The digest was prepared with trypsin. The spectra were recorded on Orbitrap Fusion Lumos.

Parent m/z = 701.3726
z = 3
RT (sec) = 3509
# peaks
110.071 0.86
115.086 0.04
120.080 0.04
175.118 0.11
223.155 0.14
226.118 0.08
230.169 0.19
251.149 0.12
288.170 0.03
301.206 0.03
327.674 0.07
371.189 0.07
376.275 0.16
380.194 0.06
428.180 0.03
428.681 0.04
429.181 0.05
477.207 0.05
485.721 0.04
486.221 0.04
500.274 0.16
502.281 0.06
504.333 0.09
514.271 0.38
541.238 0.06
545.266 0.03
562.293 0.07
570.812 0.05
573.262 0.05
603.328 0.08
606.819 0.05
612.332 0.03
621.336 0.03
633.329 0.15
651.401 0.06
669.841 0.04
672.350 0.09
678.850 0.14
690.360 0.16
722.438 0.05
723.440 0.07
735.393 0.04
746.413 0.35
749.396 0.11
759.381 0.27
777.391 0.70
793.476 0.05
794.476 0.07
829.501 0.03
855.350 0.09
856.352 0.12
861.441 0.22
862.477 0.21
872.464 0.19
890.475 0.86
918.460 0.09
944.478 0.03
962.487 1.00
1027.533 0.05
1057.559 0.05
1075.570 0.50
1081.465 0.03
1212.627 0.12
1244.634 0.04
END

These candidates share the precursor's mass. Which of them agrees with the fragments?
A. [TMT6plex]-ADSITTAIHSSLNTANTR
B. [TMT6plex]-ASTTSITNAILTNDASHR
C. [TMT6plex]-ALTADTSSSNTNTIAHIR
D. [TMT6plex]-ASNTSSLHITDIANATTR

Answer: D
How many b and y ions does each candidate match? 3 for A, 2 for B, 2 for C and 21 for D.

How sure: 99%
Annotation:
110.071 imm(H)
175.118 y1+
223.155 LH-CO internal
230.169 whole tag
251.149 LH internal
301.206 b1+
502.281 b3+
514.271 b8++
545.266 y5-NH3+
562.293 y5+
570.812 b9++
603.328 b4+
606.819 y11++
612.332 b10-H2O++
621.336 b10++
633.329 y6+
669.841 b11-H2O++
672.350 b5-H2O+
678.850 b11++
690.360 b5+
735.393 b12++
746.413 y7+
749.396 a6+
759.381 b6-H2O+
777.391 b6+
861.441 y8+
862.477 a7+
872.464 b7-H2O+
890.475 b7+
944.478 y9-H2O+
962.487 y9+
1027.533 b8+
1057.559 y10-H2O+
1075.570 y10+
1212.627 y11+